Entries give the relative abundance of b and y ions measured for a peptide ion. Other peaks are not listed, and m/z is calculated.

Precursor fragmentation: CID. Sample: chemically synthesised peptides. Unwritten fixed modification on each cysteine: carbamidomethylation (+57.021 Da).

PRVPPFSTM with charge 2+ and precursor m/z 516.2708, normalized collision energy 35
150.058|10.0 y1
225.645|1.0 b4 2+
251.106|52.0 y2
254.161|44.0 b2
274.171|4.0 b5 2+
338.138|17.0 y3
347.705|17.0 b6 2+
353.230|51.0 b3
391.221|20.0 b7 2+
441.745|100.0 b8 2+
450.282|32.0 b4
485.206|11.0 y4
547.335|6.0 b5
582.259|20.0 y5
679.312|55.0 y6
694.404|91.0 b6
778.380|34.0 y7
781.436|74.0 b7
882.483|37.0 b8
934.482|1.0 y8

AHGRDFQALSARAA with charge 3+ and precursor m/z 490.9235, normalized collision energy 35
209.103|16.5 b2
269.130|5.1 b5 2+
294.677|3.8 y6 2+
317.193|1.3 y3
342.664|3.8 b6 2+
388.230|3.8 y4
394.225|1.3 y8 2+
406.694|65.8 b7 2+
422.226|2.5 b4
442.212|49.4 b8 2+
467.759|100.0 y9 2+
475.262|34.2 y5
498.754|5.1 b9 2+
537.253|2.5 b5
542.270|3.8 b10 2+
577.789|2.5 b11 2+
588.346|24.0 y6
603.323|5.1 y11 2+
631.834|89.9 y12 2+
655.839|2.5 b12 2+
659.383|32.9 y7
684.321|5.1 b6
691.358|16.5 b13 2+
700.363|5.1 y13 2+
787.442|2.5 y8
812.380|2.5 b7
883.417|3.8 b8
934.510|2.5 y9

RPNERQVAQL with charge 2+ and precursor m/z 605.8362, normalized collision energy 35
254.161|17.7 b2
260.160|5.9 y2
327.178|17.7 b5 2+
391.207|23.5 b6 2+
440.741|11.8 b7 2+
476.260|35.3 b8 2+
497.247|52.9 b4
527.786|5.9 y9 2+
540.289|100.0 b9 2+
558.325|11.8 y5
653.348|11.8 b5
714.426|64.7 y6
843.468|11.8 y7
957.511|17.7 y8
1054.564|64.7 y9

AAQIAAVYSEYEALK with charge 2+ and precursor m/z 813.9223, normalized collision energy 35
260.197|2.0 y2
271.140|3.0 b3
331.234|6.0 y3
384.224|5.0 b4
455.261|12.0 b5
460.277|10.0 y4
526.298|19.0 b6
623.340|14.0 y5
625.367|38.0 b7
742.885|3.0 y13 2+
752.383|20.0 y6
788.430|28.0 b8
839.415|57.0 y7
875.462|14.0 b9
1002.478|100.0 y8
1004.505|8.0 b10
1101.546|42.0 y9
1167.568|10.0 b11
1172.583|41.0 y10
1243.620|22.0 y11
1296.611|9.0 b12
1356.705|6.0 y12
1367.648|6.0 b13
1480.732|20.0 b14

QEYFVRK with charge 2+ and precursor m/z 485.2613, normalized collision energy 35
258.108|50.0 b2
356.711|50.0 y5 2+
402.282|25.0 y3
412.208|100.0 b6 2+
421.172|75.0 b3
549.351|50.0 y4
712.414|75.0 y5
823.410|50.0 b6
841.457|25.0 y6

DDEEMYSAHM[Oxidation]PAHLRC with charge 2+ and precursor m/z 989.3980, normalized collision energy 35
448.234|10.5 y3
585.293|10.5 y4
745.328|10.5 y12 2+
753.382|100.0 y6
783.250|5.3 b6
809.850|10.5 y13 2+
870.282|10.5 b7
874.371|68.4 y14 2+
900.418|79.0 y7
931.885|57.9 y15 2+
941.319|10.5 b8
1037.477|26.3 y8
1078.378|31.6 b9
1108.514|10.5 y9
1195.546|21.1 y10
1225.414|42.1 b10
1358.609|5.3 y11
1393.504|10.5 b12
1530.562|5.3 b13

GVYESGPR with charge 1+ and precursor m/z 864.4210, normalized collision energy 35
272.172|3.0 y2
320.160|3.0 b3
329.193|7.0 y3
416.225|100.0 y4
449.203|2.0 b4
536.235|1.0 b5
545.268|5.0 y5
593.257|3.0 b6
690.309|3.0 b7
708.331|5.0 y6
807.400|1.0 y7

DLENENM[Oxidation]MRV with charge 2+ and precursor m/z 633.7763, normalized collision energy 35
229.118|12.8 b2
274.187|17.9 y2
358.161|12.8 b3
405.228|25.6 y3
455.199|5.1 y7 2+
472.204|7.7 b4
519.721|38.5 y8 2+
552.263|15.4 y4
575.237|100.0 b9 2+
576.263|5.1 y9 2+
601.246|25.6 b5
666.306|33.3 y5
715.289|2.6 b6
795.349|15.4 y6
862.325|10.3 b7
909.392|46.1 y7
993.365|7.7 b8
1038.434|12.8 y8

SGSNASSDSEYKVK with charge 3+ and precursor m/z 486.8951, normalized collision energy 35
145.061|4.0 b2
187.642|1.0 y3 2+
232.093|3.0 b3
246.181|1.0 y2
269.173|3.0 y4 2+
346.136|2.0 b4
374.276|1.0 y3
377.211|18.0 y6 2+
417.173|6.0 b5
434.724|4.0 y7 2+
478.240|15.0 y8 2+
521.756|54.0 y9 2+
537.340|6.0 y4
557.275|36.0 y10 2+
614.296|39.0 y11 2+
656.786|3.0 b13 2+
657.812|100.0 y12 2+
666.382|4.0 y5
686.323|29.0 y13 2+
706.264|2.0 b8
753.414|2.0 y6

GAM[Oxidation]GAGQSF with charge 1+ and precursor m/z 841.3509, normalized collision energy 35
333.123|2.1 b4
381.177|4.2 y3
404.160|33.3 b5
438.198|5.2 y4
461.181|18.8 b6
509.235|5.2 y5
566.257|42.7 y6
589.240|87.5 b7
676.272|100.0 b8
713.292|75.0 y7

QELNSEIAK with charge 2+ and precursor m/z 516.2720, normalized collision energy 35
147.113|4.1 y1
218.150|30.6 y2
230.642|4.1 y4 2+
258.108|16.3 b2
274.158|4.1 y5 2+
331.234|28.6 y3
371.193|10.2 b3
387.721|55.1 y7 2+
452.243|2.0 y8 2+
460.277|38.8 y4
485.235|10.2 b4
547.309|100.0 y5
661.352|89.8 y6
701.310|2.0 b6
774.436|59.2 y7
885.431|8.2 b8
903.478|4.1 y8

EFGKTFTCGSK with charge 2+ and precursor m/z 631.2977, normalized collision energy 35
451.197|18.2 y4
493.242|27.3 y9 2+
552.245|27.3 y5
566.776|81.8 y10 2+
699.313|36.4 y6
800.361|100.0 y7
985.477|27.3 y9
1115.483|9.1 b10